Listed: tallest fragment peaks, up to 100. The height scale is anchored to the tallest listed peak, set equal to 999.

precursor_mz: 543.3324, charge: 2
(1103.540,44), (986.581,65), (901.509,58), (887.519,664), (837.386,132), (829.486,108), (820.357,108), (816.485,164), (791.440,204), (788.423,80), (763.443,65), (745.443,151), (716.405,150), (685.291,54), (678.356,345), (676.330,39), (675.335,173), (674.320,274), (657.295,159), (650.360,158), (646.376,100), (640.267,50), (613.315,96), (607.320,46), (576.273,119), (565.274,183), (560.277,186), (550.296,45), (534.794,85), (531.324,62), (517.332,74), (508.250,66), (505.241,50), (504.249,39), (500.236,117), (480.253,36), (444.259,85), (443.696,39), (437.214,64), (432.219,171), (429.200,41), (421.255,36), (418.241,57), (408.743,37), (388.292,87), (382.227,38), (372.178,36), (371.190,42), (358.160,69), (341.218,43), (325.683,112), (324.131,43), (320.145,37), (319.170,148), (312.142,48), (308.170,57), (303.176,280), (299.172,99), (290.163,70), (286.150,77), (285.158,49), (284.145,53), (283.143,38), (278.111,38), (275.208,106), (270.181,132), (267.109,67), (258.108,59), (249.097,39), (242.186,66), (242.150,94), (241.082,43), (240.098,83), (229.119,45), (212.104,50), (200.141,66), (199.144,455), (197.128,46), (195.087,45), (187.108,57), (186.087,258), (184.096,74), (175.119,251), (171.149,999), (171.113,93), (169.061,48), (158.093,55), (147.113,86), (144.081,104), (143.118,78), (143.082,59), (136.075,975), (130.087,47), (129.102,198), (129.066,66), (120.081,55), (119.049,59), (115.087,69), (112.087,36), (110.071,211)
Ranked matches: {"VVAAVEELKK": 0.99}
Precursor mass error: +1.0 ppm; Explained intensity: 32%; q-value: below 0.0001; Order not shown by the fragments: none
Explained peaks: 129.102: y1-H2O | 130.087: y1-NH3 | 147.113: y1 | 171.149: a2 | 199.144: b2 | 242.150: int. VAA | 242.186: a3 | 270.181: b3 | 275.208: y2 | 341.218: b4 | 358.160: int. VEE | 371.190: int. AAVE | 372.178: int. EEL | 388.292: y3 | 408.743: y7^2 | 429.200: int. AVEE | 444.259: y8^2 | 517.332: y4 | 646.376: y5 | 745.443: y6 | 816.485: y7 | 887.519: y8 | 986.581: y9

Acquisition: Protein digestion was performed with trypsin. The measurements used Q Exactive as the mass spectrometer and HCD for fragmentation.